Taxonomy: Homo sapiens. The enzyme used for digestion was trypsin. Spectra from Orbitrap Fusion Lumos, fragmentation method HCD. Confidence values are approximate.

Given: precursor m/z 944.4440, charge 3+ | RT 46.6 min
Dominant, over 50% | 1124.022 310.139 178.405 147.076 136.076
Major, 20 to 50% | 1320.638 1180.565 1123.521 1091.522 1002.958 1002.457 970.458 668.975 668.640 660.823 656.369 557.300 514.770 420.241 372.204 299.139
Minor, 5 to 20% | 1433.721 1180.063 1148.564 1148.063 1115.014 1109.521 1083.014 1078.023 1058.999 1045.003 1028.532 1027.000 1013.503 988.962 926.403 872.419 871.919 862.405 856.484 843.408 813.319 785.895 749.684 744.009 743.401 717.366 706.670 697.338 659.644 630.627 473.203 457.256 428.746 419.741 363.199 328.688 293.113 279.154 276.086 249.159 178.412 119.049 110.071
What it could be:
1. [+304.2071]-DHVSLGDYEIHDGM[+15.9949]NLELYYQ (99%)
PTMs: a TMTpro tag on the N-terminus and oxidation on M14
Calculated monoisotopic mass: 2830.3081 Da
Precursor mass error: +0.7 ppm
Explained intensity: 68%
Cleavages seen: 18 of 20
Taxon: Homo sapiens
Ions assigned: imm. H 110.071, imm. Y 136.076, y1 147.076, b2++ 279.154, y2-NH3 293.113, y2 310.139, b3++ 328.688, b4-H2O++ 363.199, b4++ 372.204, b5-H2O++ 419.741, b1 420.241, b5++ 428.746, b6++ 457.256, y3 473.203, b7++ 514.770, b2 557.300, b3 656.369, b9++ 660.823, b10++ 717.366, b4 743.401, b11++ 785.895, b12++ 843.408, b5 856.484, b13++ 871.919, b13++ iso1 872.419, b15++ 1002.457, b15++ iso1 1002.958, b7 1028.532, b16++ 1058.999, b17-NH3++ 1115.014, b17++ 1123.521, b17++ iso1 1124.022, b18++ 1180.063, b9 1320.638, b10 1433.721